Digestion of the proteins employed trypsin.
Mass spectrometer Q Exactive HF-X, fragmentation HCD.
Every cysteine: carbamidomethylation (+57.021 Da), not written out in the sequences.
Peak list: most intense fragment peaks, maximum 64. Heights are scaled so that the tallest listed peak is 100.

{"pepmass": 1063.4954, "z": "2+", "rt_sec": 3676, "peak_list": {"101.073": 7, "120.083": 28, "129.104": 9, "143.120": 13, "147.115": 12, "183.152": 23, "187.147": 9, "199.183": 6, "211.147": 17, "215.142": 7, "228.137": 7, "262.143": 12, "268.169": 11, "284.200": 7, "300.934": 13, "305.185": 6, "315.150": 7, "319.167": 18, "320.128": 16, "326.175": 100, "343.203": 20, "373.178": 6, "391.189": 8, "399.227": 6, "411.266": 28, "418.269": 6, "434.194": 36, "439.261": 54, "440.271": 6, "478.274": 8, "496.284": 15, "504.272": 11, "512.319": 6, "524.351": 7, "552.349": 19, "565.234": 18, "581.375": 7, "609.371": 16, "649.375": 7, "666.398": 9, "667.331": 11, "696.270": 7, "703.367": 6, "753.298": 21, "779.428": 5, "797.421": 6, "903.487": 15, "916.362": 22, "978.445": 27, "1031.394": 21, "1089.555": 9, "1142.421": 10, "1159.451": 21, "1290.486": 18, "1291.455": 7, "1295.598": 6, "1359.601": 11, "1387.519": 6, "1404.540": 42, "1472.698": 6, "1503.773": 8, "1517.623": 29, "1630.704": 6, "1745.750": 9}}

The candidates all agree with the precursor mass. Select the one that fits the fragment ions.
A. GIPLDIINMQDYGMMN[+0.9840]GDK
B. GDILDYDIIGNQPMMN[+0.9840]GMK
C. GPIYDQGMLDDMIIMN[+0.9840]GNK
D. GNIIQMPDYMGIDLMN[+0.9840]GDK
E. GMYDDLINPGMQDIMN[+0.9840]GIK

A fits best.

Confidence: almost certain
Identified fragments: 147.115 y1, 262.143 y2, 319.167 y3, 434.194 y4, 565.234 y5, 696.270 y6, 753.298 y7, 916.362 y8, 1031.394 y9, 1159.451 y10, 1290.486 y11, 1404.540 y12, 1517.623 y13, 1630.704 y14, 1745.750 y15, 978.445 y17²⁺, 268.169 b3, 496.284 b5, 609.371 b6, 129.104 y1-H2O, 1142.421 y10-NH3, 1387.519 y12-NH3, 478.274 b5-H2O, 143.120 a2, 581.375 a6, 183.152 int. IP-CO, 211.147 int. IP, 228.137 int. IN, 326.175 int. PLD, 439.261 int. IPLD, 552.349 int. PLDII, 101.073 immonium Q